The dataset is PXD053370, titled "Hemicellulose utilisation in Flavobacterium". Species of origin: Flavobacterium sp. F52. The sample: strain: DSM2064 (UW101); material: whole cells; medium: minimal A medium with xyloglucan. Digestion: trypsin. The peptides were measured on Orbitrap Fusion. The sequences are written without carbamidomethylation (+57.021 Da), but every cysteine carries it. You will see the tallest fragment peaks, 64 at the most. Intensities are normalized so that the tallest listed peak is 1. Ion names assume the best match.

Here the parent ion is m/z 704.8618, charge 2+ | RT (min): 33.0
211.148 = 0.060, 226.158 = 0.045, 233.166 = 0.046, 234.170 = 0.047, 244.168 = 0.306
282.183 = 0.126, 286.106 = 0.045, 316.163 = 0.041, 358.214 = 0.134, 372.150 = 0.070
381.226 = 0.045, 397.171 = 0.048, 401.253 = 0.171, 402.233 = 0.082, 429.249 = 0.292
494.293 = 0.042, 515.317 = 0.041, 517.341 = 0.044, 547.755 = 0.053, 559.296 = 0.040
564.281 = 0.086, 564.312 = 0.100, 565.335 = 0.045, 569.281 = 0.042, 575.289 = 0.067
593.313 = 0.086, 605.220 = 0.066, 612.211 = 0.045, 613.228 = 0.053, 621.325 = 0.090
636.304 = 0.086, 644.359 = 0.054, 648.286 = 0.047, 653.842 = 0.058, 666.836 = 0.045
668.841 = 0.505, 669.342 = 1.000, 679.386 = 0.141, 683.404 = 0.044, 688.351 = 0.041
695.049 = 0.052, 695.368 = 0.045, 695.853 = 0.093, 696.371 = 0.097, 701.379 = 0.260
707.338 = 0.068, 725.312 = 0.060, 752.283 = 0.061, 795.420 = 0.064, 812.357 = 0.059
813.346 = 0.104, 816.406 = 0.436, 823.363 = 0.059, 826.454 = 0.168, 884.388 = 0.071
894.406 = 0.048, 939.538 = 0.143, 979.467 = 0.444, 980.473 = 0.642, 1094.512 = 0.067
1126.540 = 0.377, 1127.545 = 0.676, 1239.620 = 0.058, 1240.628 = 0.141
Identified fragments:
b3+	282.183
PIF internal	358.214
a4+	401.253
y4+	402.233
b4+	429.249
y5+	515.317
PIFYD internal	636.304
y6+	644.359
y12++	668.841
y12++ iso1	669.342
parent-NH3++	695.853
y7+	701.379
b6+	707.338
y8+	816.406
y9+	979.467
y9+ iso1	980.473
y10+	1126.540
y10+ iso1	1127.545
y11+	1239.620
y11+ iso1	1240.628
First choice: APIFYDGEISAPK via the M+1 peak
Probability correct: 0.90
Other possibilities: -
Formula: C66H98N14O20 | Calculated mass: 1406.7082 Da | Precursor neutral mass: 1407.709 Da (M+1 peak) | Order taken from the database: S10-K13